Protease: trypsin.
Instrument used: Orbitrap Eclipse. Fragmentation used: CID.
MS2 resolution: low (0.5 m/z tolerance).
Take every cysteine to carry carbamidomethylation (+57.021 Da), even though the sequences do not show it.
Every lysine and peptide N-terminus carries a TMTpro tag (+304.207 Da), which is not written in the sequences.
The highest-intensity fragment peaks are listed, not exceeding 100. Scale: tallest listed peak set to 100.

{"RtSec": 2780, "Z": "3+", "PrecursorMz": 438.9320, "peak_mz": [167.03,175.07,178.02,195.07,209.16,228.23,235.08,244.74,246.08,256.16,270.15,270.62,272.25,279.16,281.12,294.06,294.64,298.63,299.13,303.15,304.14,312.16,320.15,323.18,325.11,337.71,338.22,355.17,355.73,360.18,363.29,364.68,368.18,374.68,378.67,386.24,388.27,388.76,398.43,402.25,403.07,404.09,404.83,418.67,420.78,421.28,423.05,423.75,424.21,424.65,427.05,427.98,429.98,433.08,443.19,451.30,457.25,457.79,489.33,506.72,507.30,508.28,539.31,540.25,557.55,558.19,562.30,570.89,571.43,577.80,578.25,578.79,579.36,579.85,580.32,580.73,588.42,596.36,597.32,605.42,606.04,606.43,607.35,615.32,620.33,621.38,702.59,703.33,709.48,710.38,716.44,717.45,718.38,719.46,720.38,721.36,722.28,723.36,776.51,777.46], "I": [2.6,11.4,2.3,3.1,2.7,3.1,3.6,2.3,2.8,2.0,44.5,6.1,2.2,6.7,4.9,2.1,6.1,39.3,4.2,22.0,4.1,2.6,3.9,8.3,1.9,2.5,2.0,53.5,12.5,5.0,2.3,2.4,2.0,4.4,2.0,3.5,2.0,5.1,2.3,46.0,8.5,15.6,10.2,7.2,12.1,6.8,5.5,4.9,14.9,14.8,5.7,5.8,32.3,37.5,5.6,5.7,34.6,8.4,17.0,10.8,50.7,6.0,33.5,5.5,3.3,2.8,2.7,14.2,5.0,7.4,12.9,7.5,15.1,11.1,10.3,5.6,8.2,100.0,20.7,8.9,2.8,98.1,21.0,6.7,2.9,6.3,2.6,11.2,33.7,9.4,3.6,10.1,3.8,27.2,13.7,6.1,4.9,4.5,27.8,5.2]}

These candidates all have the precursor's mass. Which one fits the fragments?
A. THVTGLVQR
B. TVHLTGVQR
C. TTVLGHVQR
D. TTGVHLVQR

Answer: C
A count of matched b and y ions gives 8 for A, 8 for B, 17 for C and 8 for D.

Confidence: 0.99
Fragment assignments:
175.07 → y1
270.15 → y4^2
298.63 → y5^2
303.15 → y2
355.17 → y6^2
402.25 → y3
403.07 → y3+i
404.83 → y7^2
433.08 → precursor-H2O^3
457.25 → b6^2
489.33 → b2-H2O
506.72 → b7^2
507.30 → b2
508.28 → b2+i
539.31 → y4
540.25 → y4+i
570.89 → b8^2
588.42 → b3-H2O
596.36 → y5
597.32 → y5+i
606.43 → b3
607.35 → b3+i
709.48 → y6
710.38 → y6+i
719.46 → b4
720.38 → b4+i
776.51 → b5
777.46 → b5+i